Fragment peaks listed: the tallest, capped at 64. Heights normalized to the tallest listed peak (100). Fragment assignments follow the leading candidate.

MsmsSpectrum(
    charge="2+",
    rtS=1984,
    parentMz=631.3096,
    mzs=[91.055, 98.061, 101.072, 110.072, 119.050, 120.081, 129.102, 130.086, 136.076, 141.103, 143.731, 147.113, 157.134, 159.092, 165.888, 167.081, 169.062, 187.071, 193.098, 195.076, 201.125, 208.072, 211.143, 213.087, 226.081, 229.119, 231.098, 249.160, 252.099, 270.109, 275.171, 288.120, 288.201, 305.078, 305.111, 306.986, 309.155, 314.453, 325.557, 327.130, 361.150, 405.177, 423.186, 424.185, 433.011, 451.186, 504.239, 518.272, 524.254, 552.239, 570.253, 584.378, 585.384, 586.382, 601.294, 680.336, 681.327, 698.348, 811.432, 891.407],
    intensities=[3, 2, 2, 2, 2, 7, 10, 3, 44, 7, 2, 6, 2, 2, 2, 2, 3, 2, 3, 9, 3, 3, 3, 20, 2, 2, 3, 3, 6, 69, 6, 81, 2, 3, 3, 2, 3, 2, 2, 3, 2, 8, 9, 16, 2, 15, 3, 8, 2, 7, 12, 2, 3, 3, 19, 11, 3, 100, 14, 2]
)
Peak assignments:
147.113: y1
275.171: y3
504.239: y5
601.294: y6
698.348: y7
811.432: y8
231.098: b2
288.120: b3
451.186: b4
129.102: y1-H2O
130.086: y1-NH3
201.125: y2-NH3
680.336: y7-H2O
681.327: y7-NH3
213.087: b2-H2O
270.109: b3-H2O
423.186: a4
211.143: int LP
309.155: int PPN
327.130: int PND
424.185: int PPND
552.239: int PPNDGA
136.076: imm(Y)
Sequence: [+27.9949]-TTGYLPPNDGAK
Match confidence: strong
Molecular formula: C55H84N14O20; Monoisotopic mass: 1260.5986 Da; From protein: Malate dehydrogenase (SMACR_07106, A0A8S8ZPP0); Position in protein: 54-65; Organism: Sordaria macrospora; Neutral mass: 1260.605 Da

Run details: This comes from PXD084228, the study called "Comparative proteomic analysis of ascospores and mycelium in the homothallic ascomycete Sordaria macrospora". Material from Sordaria macrospora was analysed. enzyme=trypsin. Which instrument and fragmentation? Q Exactive HF and HCD.